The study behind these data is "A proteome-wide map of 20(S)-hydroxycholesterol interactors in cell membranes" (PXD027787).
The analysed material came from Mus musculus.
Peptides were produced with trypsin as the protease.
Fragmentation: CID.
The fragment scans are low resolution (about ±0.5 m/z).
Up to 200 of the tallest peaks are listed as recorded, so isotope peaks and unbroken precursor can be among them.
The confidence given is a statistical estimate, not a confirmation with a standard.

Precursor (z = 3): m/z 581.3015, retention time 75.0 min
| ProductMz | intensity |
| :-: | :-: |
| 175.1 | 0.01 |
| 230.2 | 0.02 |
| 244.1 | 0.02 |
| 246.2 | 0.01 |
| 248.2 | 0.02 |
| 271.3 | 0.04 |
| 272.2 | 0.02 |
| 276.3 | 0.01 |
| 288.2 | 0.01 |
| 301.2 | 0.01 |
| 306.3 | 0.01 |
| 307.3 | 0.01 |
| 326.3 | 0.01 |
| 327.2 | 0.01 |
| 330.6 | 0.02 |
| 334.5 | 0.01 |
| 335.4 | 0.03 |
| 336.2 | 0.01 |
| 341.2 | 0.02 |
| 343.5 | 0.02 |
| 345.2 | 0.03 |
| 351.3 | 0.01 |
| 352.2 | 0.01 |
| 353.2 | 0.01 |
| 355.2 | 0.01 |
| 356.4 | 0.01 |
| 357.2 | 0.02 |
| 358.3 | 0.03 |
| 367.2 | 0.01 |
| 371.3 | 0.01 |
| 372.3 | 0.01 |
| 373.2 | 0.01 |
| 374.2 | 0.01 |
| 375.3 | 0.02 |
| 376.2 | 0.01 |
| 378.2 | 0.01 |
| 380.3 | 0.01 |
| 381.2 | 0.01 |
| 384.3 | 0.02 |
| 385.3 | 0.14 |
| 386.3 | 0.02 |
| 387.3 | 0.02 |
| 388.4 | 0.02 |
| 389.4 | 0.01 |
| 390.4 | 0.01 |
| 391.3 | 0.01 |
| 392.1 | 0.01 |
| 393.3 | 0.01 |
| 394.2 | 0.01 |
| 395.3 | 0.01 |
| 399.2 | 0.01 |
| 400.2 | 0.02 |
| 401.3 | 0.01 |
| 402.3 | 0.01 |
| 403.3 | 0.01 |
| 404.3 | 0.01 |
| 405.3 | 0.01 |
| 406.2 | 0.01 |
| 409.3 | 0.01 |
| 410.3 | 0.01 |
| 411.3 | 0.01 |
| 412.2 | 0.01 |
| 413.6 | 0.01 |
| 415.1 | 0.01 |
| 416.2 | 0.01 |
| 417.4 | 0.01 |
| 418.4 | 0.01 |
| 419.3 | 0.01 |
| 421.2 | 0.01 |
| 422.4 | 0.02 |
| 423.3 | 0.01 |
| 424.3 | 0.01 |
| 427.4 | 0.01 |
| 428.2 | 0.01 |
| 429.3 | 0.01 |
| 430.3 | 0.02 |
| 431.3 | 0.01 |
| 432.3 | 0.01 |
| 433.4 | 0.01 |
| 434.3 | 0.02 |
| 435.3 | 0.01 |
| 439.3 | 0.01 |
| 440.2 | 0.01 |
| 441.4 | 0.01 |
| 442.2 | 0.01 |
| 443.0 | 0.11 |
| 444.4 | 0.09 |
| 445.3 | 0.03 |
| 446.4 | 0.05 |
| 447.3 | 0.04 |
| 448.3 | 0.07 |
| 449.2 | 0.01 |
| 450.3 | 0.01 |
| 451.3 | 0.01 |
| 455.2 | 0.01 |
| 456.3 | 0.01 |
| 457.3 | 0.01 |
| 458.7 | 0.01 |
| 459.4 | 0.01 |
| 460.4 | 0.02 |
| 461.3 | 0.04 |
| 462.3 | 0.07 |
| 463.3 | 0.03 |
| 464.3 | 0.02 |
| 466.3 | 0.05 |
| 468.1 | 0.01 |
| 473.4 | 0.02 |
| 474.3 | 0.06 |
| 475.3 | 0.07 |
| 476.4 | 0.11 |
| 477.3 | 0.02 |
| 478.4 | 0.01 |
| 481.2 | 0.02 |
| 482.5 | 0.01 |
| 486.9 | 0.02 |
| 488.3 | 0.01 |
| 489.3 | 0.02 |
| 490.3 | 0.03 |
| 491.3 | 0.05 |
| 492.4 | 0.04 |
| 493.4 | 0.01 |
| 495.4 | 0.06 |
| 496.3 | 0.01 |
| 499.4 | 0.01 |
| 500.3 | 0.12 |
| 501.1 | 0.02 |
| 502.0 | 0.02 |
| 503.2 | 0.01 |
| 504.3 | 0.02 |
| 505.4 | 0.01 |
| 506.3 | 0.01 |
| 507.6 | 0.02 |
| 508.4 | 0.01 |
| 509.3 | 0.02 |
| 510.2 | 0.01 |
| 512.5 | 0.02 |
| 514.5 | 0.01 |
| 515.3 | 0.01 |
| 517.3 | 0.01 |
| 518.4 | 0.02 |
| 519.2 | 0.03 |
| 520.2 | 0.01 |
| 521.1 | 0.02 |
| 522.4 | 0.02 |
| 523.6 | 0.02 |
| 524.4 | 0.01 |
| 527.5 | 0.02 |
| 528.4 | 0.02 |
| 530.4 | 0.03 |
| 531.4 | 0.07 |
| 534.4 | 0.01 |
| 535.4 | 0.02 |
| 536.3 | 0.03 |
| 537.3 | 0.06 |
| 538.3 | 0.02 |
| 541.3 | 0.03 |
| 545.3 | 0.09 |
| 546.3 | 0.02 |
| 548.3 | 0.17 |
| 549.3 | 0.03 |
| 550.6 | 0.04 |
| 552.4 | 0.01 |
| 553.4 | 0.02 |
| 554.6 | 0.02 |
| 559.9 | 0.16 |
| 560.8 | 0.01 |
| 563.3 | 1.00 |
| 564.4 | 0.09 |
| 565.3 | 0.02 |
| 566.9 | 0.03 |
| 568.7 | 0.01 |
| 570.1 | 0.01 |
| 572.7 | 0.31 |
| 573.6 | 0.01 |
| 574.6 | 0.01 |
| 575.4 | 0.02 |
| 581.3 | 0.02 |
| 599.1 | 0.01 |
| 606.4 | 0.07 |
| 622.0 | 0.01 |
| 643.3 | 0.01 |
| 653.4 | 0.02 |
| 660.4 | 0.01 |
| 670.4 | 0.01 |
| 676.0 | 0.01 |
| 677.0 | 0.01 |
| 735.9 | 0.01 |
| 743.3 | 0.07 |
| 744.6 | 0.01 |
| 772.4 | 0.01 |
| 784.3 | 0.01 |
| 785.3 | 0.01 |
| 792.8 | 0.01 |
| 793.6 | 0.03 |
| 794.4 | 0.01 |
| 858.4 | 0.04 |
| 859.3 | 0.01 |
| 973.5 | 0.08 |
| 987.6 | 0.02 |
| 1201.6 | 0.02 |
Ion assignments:
541.3 y_4
385.3 y_6(2+)
443.0 y_7(2+)
500.3 y_8(2+)
606.4 y_10(2+)
531.4 b_3
743.3 b_5
858.4 b_6
973.5 b_7
653.4 y_5-NH3
859.3 b_6+i
Sequence: [TMT6plex]-ATEPDDDVELRPR
Match confidence: 0.99
Molecular formula: C70[13C]4H121N20[15N]O27 | Monoisotopic mass: 1740.8845 Da | Precursor mass error: -1.1 ppm | Bonds covered: 5 of 12 | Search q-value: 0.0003 | Neutral mass: 1740.883 Da | Stretches of unproven order: A1-E3, P4-D5, V8-E9, L10-R13